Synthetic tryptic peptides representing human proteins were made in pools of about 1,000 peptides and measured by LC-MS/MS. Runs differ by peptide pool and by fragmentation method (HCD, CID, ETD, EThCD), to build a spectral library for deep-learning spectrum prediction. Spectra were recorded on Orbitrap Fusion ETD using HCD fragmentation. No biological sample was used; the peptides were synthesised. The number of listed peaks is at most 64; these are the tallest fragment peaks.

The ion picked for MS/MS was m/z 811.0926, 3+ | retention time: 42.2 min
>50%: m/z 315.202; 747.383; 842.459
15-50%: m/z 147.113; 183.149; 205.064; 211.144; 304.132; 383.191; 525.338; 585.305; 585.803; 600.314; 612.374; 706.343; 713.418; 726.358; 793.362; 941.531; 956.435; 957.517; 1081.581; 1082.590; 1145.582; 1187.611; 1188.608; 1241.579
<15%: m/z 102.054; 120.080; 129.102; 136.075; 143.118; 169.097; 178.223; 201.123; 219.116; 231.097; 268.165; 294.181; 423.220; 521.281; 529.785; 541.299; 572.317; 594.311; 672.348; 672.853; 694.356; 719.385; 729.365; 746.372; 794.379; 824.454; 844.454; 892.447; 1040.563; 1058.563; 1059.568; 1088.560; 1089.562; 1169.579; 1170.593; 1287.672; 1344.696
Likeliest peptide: IVSHYFPLTEVGM[+15.9949]VETSPLPAK
Conf.: very strong, 99%
Alternative assignments: nothing close
Modifications: oxidation on M13 | Calculated monoisotopic mass: 2430.2505 Da | Matched intensity: 74% | Measured neutral mass: 2430.256 Da | Order not fixed by the main ion series: I1-Y5, P7-L8, P18-L19, P20-A21
Interpreted peaks:
m/z 102.054: Imm-E
m/z 120.080: Imm-F
m/z 129.102: y1-H2O
m/z 136.075: Imm-Y
m/z 147.113: y1
m/z 169.097: int PA
m/z 183.149: int PL-CO
m/z 201.123: y2-NH3
m/z 205.064: int GM[+15.9949]
m/z 211.144: int PL
m/z 231.097: int TE
m/z 304.132: int VGM[+15.9949]
m/z 315.202: y3
m/z 521.281: int YFPL
m/z 525.338: y5
m/z 529.785: b9^2
m/z 572.317: a5
m/z 585.305: b10-H2O^2
m/z 585.803: b10-H2O^2 iso1
m/z 594.311: b10^2
m/z 600.314: b5
m/z 612.374: y6
m/z 672.348: b12^2
m/z 672.853: b12^2 iso1
m/z 713.418: y7
m/z 719.385: a6
m/z 729.365: b6-H2O
m/z 747.383: b6
m/z 824.454: y8-H2O
m/z 842.459: y8
m/z 941.531: y9
m/z 957.517: b8
m/z 1040.563: b9-H2O
m/z 1058.563: b9
m/z 1059.568: b9 iso1
m/z 1081.581: y11-CH4SO
m/z 1082.590: y11-CH4SO iso1
m/z 1088.560: y10
m/z 1089.562: y10 iso1
m/z 1145.582: y11
m/z 1187.611: b10
m/z 1188.608: b10 iso1